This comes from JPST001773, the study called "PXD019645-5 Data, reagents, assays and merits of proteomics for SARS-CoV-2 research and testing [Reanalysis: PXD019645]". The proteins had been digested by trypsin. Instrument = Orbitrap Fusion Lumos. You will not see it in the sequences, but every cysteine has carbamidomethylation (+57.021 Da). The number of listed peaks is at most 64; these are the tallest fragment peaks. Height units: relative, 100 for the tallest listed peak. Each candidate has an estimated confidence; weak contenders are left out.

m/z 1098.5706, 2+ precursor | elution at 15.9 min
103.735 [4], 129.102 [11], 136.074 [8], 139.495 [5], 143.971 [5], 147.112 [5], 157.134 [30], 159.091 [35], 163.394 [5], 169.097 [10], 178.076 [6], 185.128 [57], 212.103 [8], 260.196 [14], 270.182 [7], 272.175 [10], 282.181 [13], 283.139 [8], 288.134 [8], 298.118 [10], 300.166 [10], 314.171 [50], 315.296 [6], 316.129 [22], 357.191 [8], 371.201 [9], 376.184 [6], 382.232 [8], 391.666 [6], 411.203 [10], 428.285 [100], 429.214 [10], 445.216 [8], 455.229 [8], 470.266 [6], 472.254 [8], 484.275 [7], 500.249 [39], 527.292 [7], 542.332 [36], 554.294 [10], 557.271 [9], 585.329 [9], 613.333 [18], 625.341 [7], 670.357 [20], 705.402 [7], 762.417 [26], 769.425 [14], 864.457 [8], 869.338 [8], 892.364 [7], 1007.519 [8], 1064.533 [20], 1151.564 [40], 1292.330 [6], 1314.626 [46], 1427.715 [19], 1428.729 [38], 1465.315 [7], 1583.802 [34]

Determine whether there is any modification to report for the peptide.
No.

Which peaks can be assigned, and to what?
147.112 = y1 | 260.196 = y2 | 428.285 = y4 | 542.332 = y5 | 705.402 = y6 | 762.417 = y7 | 1007.519 = y10 | 1064.533 = y11 | 1151.564 = y12 | 1314.626 = y13 | 1427.715 = y14 | 1583.802 = y16 | 185.128 = b2 | 314.171 = b3 | 500.249 = b4 | 613.333 = b5 | 670.357 = b6 | 769.425 = b7 | 129.102 = y1-H2O | 157.134 = a2 | 472.254 = a4 | 169.097 = int(PA) | 212.103 = int(NP) | 270.182 = int(LGV) | 282.181 = int(PAL) | 283.139 = int(NPA) | 288.134 = int(EW-CO) | 298.118 = int(EW-H2O) | 316.129 = int(EW) | 357.191 = int(WLG) | 411.203 = int(LEW-H2O) | 429.214 = int(LEW) | 136.074 = Y immonium | 159.091 = W immonium

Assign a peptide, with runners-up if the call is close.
{"ALEWLGVIYSGGSTGYNPALK": 0.99}

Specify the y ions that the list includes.
y1, y2, y4, y5, y6, y7, y10, y11, y12, y13, y14 and y16.

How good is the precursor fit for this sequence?
The calculated value is m/z 1098.5704, and the resulting error is +0.2 ppm.

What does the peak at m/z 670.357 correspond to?
The peak at m/z 670.357 comes from b6, that is, the first 6 residues (ALEWLG), charge 1+.